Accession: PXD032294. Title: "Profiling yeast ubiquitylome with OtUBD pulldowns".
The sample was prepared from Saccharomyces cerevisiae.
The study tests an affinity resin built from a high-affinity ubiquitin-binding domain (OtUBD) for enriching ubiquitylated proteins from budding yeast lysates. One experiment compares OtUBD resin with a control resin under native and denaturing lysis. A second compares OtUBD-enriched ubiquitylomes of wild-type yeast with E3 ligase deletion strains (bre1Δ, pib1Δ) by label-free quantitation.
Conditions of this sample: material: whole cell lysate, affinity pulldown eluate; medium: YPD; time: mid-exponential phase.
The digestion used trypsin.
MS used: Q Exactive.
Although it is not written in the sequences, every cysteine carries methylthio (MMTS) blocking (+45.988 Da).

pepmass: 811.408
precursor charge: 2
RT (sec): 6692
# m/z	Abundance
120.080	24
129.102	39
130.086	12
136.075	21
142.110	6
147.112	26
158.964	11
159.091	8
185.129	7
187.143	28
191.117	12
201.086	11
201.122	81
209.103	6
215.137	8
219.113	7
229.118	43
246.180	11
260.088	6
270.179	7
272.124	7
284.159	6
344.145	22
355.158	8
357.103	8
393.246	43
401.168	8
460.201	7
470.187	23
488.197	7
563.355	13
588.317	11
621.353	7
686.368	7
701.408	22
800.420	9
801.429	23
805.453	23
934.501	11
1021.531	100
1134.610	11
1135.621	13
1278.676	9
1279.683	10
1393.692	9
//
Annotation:
y1 147.11
y2 246.18
y3 393.25
y5 563.36
y7 805.45
y8 934.50
y9 1021.53
y10 1134.61
y12 1278.68
y13 1393.69
b2 229.12
b3 344.15
b4 401.17
b5 488.20
y1-H2O 129.10
y1-NH3 130.09
b5-H2O 470.19
a2 201.12
a5 460.20
internal DGS 260.09
imm(F) 120.08
y10 iso1 1135.62
y12 iso1 1279.68
Peptide matches:
* DLDGSISENQGLFVK - 0.99
Modifications: none
Intensity explained: 70%
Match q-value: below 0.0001
Source protein: Phosphoglucomutase 1 (PGM1, P33401)
Organism: Saccharomyces cerevisiae
Order taken from the database: D1-L2, N9-Q10, G11-L12